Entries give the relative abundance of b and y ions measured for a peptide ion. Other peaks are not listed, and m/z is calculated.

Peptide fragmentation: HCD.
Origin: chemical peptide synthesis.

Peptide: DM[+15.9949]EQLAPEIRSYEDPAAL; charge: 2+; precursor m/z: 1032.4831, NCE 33
132.102 4 y1+
203.139 12 y2+
263.070 100 b2+
274.176 4 y3+
371.229 40 y4+
392.112 57 b3+
486.256 5 y5+
511.251 2 y9++
520.171 78 b4+
633.255 42 b5+
704.292 21 b6+
931.417 2 b16++
1021.495 11 y9+
1043.471 3 b9+
1134.579 12 y10+
1199.573 2 b10+
1263.622 2 y11+
1360.674 55 y12+
1431.711 17 y13+
1544.796 2 y14+

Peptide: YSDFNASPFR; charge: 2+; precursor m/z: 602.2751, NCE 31
175.119 15 y1+
251.103 25 b2+
322.187 3 y2+
366.130 37 b3+
419.240 52 y3+
419.714 2 y7++
506.272 80 y4+
513.198 2 b4+
577.309 72 y5+
627.241 2 b5+
691.352 100 y6+
698.278 3 b6+
838.421 62 y7+
953.448 83 y8+
1040.480 56 y9+

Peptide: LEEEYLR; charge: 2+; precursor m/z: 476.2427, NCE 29
175.119 19 y1+
243.134 40 b2+
288.203 7 y2+
372.177 3 b3+
419.701 1 y6++
451.266 16 y3+
580.309 21 y4+
709.352 100 y5+
838.394 42 y6+

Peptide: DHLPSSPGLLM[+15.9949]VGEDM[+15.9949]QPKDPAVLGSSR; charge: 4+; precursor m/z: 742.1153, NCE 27
175.119 2 y1+
253.093 19 b2+
262.151 1 y2+
349.183 1 y3+
366.177 29 b3+
393.727 1 y8++
396.188 5 b8++
406.204 6 y4+
452.730 13 b9++
509.272 19 b10++
519.289 8 y5+
550.262 2 b5+
563.814 3 y11++
582.790 16 b11++
618.357 2 y6+
627.844 1 y12++
632.324 2 b12++
637.294 10 b6+
650.308 6 y18+++
660.834 1 b13++
688.003 6 y19+++
688.996 3 b19+++
701.361 9 y13++
725.356 1 b14++
758.875 8 y14++
777.056 8 y22+++
786.447 23 y8+
791.368 27 b8+
806.066 1 y23+++
823.396 7 y15++
851.907 100 y16++
867.428 3 y25+++
901.441 55 y17++
904.452 40 b9+
905.123 1 y26+++
974.959 33 y18++
1017.536 15 b10+
1031.501 9 y19++
1032.990 2 b19++
1116.554 1 y21++
1126.621 11 y11+
1164.572 7 b11+
1174.548 1 b22++
1254.680 1 y12+

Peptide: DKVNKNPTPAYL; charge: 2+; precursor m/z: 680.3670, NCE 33
132.102 9 y1+
244.129 38 b2+
295.165 100 y2+
343.198 29 b3+
366.202 5 y3+
398.719 3 b7++
449.243 11 b8++
457.241 12 b4+
463.255 90 y4+
497.769 7 b9++
533.288 24 b10++
564.303 6 y5+
585.336 16 b5+
614.820 11 b11++
622.854 3 y11++
661.356 16 y6+
699.378 15 b6+
775.398 6 y7+
796.431 2 b7+
897.479 25 b8+
903.493 5 y8+
1017.536 12 y9+
1065.569 17 b10+
1116.605 8 y10+
1228.632 2 b11+

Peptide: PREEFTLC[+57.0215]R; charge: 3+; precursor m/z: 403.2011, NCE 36
127.584 1 b2++
168.078 1 y2++
175.119 44 y1+
192.106 4 b3++
224.620 3 y3++
254.161 41 b2+
256.627 17 b4++
330.161 2 b5++
335.150 82 y2+
348.679 1 y5++
383.204 25 b3+
413.200 4 y6++
448.234 83 y3+
512.246 100 b4+
517.242 2 b8++
549.281 51 y4+
555.772 2 y8++
659.315 19 b5+
696.350 5 y5+
760.362 2 b6+

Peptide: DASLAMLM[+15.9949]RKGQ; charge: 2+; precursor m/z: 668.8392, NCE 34
147.076 96 y1+
187.071 61 b2+
204.098 6 y2+
274.103 100 b3+
332.193 12 y3+
374.710 5 y6++
387.187 28 b4+
440.231 22 y7++
458.225 62 b5+
475.749 24 y8++
488.294 21 y4+
532.291 16 y9++
575.807 27 y10++
589.265 6 b6+
595.805 8 b11++
611.326 32 y11++
635.329 27 y5+
748.413 42 y6+
879.454 59 y7+
950.491 73 y8+
1063.575 9 y9+
1150.607 5 y10+
1190.602 4 b11+

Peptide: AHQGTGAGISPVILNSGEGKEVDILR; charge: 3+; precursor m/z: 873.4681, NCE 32
175.119 13 y1+
209.103 100 b2+
248.119 1 b5++
288.203 5 y2+
308.195 1 y5++
337.162 39 b3+
394.183 6 b4+
401.287 31 y3+
436.764 1 y7++
440.717 4 b10++
465.274 3 y8++
489.244 15 b11++
495.231 6 b5+
516.314 8 y4+
538.778 9 b12++
552.253 5 b6+
558.306 6 y10++
595.320 5 b13++
601.822 9 y11++
615.382 10 y5+
623.290 11 b7+
651.862 1 b14++
658.844 11 y12++
680.311 10 b8+
715.386 12 y13++
744.425 15 y6+
771.928 9 y14++
793.395 16 b9+
821.462 1 y15++
869.989 19 y16++
872.520 4 y7+
880.427 17 b10+
913.505 17 y17++
929.541 20 y8+
970.047 2 y18++
977.480 1 b11+
998.557 8 y19++
1002.511 1 b21++
1034.076 3 y20++
1058.584 5 y9+
1062.587 6 y21++
1076.548 20 b12+
1109.559 1 b23++
1113.110 3 y22++
1115.605 18 y10+
1141.621 9 y23++
1189.632 9 b13+
1202.638 19 y11+
1205.651 6 y24++
1302.716 2 b14+
1316.680 32 y12+
1416.759 1 b15+
1429.765 22 y13+
1503.791 1 b16+
1542.849 8 y14+
1641.917 1 y15+
1689.855 1 b18+
1738.970 11 y16+
1826.002 5 y17+
1996.107 1 y19+